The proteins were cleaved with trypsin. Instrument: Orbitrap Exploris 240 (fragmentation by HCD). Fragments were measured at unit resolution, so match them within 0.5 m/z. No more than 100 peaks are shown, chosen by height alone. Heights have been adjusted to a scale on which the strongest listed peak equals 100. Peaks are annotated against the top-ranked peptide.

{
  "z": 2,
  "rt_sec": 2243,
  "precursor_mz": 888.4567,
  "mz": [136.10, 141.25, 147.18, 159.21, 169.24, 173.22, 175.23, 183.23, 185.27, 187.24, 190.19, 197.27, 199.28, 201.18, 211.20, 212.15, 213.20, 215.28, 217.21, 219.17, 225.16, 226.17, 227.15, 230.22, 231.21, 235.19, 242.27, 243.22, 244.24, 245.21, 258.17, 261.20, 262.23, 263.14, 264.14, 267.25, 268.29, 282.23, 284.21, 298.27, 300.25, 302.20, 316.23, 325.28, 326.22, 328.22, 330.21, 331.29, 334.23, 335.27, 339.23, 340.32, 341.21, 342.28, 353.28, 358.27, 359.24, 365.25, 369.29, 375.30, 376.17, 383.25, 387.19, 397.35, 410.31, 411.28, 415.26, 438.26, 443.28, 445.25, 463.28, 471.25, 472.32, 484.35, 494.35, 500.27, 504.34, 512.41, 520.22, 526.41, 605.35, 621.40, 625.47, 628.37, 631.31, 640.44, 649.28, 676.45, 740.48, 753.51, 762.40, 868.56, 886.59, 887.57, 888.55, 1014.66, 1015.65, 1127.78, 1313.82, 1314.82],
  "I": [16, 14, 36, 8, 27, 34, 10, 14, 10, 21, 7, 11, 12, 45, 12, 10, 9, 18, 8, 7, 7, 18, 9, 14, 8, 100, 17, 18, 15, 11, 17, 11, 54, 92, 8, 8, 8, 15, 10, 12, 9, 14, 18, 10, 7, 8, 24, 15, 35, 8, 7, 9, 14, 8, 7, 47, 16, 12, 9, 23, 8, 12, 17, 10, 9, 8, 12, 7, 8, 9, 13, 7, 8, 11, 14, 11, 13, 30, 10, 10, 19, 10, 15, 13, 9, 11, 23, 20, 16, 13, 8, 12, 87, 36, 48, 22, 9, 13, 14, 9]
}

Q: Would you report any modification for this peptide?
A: Nope.

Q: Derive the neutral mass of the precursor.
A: 1774.899 Da, i.e. (m/z − 1.00728) × 2.

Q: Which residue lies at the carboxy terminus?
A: K (lysine).

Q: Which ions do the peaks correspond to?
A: y1 +K at 147.18, y2 +D at 262.23, y3 +I at 375.30, y4 +E at 504.34, y5 +T at 605.35, y6 +A at 676.45, y9 +KPL at 1014.66, y10 +L at 1127.78, y12 +GE at 1313.82, b2 +DF at 263.14, b3 +A at 334.23, b4 +E at 463.28, b5 +G at 520.22, b6 +E at 649.28, b7 +L at 762.40, y3-NH3 at 358.27, y8-H2O at 868.56, b3-H2O at 316.23, b4-H2O at 445.25, b6-H2O at 631.31, a2 at 235.19, a6 at 621.40, y3-NH3 13C at 359.24, y3 13C at 376.17, y9 13C at 1015.65, y12 13C at 1314.82

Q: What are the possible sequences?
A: DFAEGELKPLATEIDK
ID confidence: near certain
Runners-up: none in contention

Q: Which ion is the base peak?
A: The peak at m/z 235.19 belongs to a2, i.e. the first 2 residues (DF), charge 1+, minus CO.

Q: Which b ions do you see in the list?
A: b2, b3, b4, b5, b6 and b7.

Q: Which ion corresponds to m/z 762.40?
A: Assignment for m/z 762.40: b7, i.e. the first 7 residues (DFAEGEL), charge 1+.